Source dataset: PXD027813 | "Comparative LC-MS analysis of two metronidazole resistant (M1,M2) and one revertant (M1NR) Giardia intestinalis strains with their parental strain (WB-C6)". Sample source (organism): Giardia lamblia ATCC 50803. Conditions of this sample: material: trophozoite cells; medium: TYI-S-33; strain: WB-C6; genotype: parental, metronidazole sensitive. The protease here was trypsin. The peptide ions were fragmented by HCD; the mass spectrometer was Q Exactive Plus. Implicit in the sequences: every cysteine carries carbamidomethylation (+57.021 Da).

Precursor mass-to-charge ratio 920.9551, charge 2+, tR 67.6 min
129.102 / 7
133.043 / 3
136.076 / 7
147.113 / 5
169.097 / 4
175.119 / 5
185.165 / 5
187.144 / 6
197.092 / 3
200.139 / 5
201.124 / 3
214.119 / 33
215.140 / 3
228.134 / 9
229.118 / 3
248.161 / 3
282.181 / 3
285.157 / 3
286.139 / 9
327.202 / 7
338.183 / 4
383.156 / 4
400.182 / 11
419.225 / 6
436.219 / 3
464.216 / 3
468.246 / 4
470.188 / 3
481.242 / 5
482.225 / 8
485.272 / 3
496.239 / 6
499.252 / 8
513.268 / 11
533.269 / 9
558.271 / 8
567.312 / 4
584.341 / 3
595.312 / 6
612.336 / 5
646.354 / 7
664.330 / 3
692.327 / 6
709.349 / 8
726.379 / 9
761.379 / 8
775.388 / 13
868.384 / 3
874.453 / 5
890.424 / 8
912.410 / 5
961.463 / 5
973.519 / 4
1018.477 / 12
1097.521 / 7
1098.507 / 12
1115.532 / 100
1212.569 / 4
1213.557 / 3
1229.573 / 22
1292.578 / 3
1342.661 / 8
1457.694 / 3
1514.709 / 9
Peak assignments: y11 at 1115.532; b2 at 214.119; y12 at 1229.573; y11-NH3 at 1098.507; y10 at 1018.477; int NLGD at 400.182; y5 at 533.269; int LGD at 286.139; b7 at 726.379; y15 at 1514.709; int NL at 228.134; b5-NH3 at 482.225; b7-NH3 at 709.349; y11²⁺ at 558.271; y7 at 761.379; b5 at 499.252; y13 at 1342.661; y8 at 890.424; y6 at 646.354; y1-H2O at 129.102; y11-H2O at 1097.521; b3 at 327.202; y4 at 419.225; b6-NH3 at 595.312; b6 at 612.336; y9 at 961.463; int NL-CO at 200.139; y1 at 147.113; y2 at 248.161; int DL-CO at 201.124; a6 at 584.341; int PGAED at 470.188; y14 at 1457.694; int NLG at 285.157; b2-NH3 at 197.092; int DL at 229.118
Shortlist: {"VNLGDLNPGAEDLNGNTK": 0.99}
Modified residues: none; Formula: C76H125N23O30; Precursor mass error: -0.3 ppm; Explained intensity: 74%; Protein: Small ribosomal subunit protein eS1 (GL50803_16265, A8BS79); Residues: 66-83; Taxon: Giardia intestinalis; Precursor neutral mass: 1839.896 Da; Termini: one end was not made by the enzyme; Order not shown by the fragments: V1-N2, G15-N16